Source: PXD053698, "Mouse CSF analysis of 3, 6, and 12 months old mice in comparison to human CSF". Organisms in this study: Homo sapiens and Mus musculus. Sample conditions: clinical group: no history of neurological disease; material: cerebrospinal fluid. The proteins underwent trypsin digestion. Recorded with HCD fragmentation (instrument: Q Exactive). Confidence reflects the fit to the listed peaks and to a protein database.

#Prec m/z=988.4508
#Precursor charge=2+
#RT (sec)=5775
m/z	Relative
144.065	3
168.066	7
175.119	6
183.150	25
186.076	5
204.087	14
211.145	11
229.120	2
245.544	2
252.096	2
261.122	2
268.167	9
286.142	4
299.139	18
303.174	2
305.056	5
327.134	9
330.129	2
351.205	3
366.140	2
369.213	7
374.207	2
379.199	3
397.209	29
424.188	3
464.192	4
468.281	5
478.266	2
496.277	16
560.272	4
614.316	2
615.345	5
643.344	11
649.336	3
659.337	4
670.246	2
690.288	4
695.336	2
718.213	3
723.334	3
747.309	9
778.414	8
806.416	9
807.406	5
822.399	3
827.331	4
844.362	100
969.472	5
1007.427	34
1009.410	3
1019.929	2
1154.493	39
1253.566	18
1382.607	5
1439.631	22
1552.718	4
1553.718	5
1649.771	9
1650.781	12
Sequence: YYPLGEVFYPGPEC(+57.02)ER, very high, 99%
Modifications: carbamidomethylation on C14 | Calculated monoisotopic mass: 1974.8822 Da | Precursor mass error: +2.5 ppm | Cleavages seen: 12 of 15 | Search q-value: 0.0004 | Species: Homo sapiens | Order not shown by the fragments: P12-E13, C14-E15
Fragment matches: 844.362 (y7), 1154.493 (y9), 1007.427 (y8), 397.209 (int PLGE), 183.150 (int PL-CO), 1439.631 (y12), 299.139 (a2), 1253.566 (y10), 496.277 (int PLGEV), 1650.781 (y14 13C), 211.145 (int PL), 643.344 (int PLGEVF), 1649.771 (y14), 747.309 (y6), 268.167 (int PLG), 327.134 (b2), 175.119 (y1), 1382.607 (y11), 1553.718 (y13 13C), 969.472 (b8), 827.331 (y7-NH3), 1552.718 (y13), 464.192 (y3), 286.142 (int GEV), 690.288 (y5), 822.399 (b7), 424.188 (b3), 723.334 (b6), 261.122 (int YP), 229.120 (int EV), 670.246 (int PGPEC(+57.02)E), 374.207 (int YPL), 695.336 (a6)